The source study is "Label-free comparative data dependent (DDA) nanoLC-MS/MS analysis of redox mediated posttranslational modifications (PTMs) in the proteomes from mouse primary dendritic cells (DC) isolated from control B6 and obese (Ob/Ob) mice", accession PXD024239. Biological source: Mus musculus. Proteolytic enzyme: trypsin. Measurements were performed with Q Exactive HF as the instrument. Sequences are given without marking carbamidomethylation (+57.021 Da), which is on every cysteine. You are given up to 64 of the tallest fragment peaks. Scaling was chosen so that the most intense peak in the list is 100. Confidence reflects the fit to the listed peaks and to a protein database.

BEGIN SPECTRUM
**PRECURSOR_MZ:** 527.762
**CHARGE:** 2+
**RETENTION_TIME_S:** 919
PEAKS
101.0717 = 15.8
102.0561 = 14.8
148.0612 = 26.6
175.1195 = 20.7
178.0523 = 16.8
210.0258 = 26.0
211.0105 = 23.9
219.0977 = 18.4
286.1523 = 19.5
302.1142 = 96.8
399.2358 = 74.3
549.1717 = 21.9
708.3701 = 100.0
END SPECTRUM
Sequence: RELPPDQAE (high)
Elemental formula: C44H71N13O17
Calculated mass: 1053.5091 Da
Explained intensity: 57%
Bond coverage: 5 of 8
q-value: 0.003
Peptide ends: one end was not made by the enzyme
Identified fragments: y1+ +E = 148.0612, y2+ +A = 219.0977, b2+ +RE = 286.1523, b3+ +L = 399.2358, b6+ +PPD = 708.3701, imm(Q) = 101.0717, imm(E) = 102.0561